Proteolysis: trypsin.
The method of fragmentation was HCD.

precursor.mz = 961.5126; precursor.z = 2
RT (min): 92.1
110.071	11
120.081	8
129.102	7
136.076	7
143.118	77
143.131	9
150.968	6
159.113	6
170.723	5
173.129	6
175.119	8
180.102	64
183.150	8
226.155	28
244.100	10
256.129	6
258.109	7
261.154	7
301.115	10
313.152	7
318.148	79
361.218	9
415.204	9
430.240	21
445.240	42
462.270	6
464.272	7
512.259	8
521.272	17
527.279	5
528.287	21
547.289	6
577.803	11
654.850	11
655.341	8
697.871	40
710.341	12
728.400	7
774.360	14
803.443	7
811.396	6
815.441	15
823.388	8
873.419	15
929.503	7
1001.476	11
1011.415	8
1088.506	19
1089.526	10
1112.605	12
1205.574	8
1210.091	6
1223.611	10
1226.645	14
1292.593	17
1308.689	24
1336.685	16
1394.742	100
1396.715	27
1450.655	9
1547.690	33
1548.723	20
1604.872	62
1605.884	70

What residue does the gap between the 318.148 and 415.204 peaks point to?
Gap of 97.056 observed, consistent with residue mass 97.053 for proline (P).

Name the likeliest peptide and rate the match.
[+57.0215]-IM[+15.9949]PLPAGGPSISQGLPASR (90%)

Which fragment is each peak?
y15 = 1394.742; b2 = 318.148; a1 = 143.118; y17 isotope = 1605.884; y17 = 1604.872; y15^2 = 697.871; b4 = 528.287; y4 = 430.240; y8 = 815.441; y13 = 1226.645; y11 = 1112.605; b3 = 415.204; y1 = 175.119; y7 = 728.400; int PAS = 256.129

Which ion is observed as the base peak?
That's y15 at m/z 1394.742, in other words the last 15 residues (PAGGPSISQGLPASR), charge 1+.